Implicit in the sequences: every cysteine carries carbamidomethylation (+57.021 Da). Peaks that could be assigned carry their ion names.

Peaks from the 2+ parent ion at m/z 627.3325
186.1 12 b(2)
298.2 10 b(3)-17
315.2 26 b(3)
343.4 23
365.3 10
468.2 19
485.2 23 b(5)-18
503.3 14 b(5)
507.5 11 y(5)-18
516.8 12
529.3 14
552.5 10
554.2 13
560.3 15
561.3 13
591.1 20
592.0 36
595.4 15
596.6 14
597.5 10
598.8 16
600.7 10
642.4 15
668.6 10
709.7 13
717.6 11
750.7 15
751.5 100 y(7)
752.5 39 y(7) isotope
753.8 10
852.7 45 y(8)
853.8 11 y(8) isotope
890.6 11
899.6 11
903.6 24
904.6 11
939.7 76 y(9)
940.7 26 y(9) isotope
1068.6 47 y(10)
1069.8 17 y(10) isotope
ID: NAESTPESLVAK(+8)
Reliability: 85%
Molecular formula: C46[13C]6H88N12[15N]2O21 | Theoretical neutral mass: 1252.6390 Da | Error: +9.1 ppm | Share of listed intensity explained: 55% | Backbone bonds with an ion: 4 of 11 | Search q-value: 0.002 | Neutral mass: 1252.650 Da | Residues whose order the peaks leave open: N1-A2, P6-K12

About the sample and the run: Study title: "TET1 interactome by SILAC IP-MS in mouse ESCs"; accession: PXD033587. Species of origin: Mus musculus. The peptides come from proteins digested with trypsin. MS/MS on LTQ Orbitrap Velos, fragmentation by CID. Expect fragment mass errors of up to 0.5 m/z.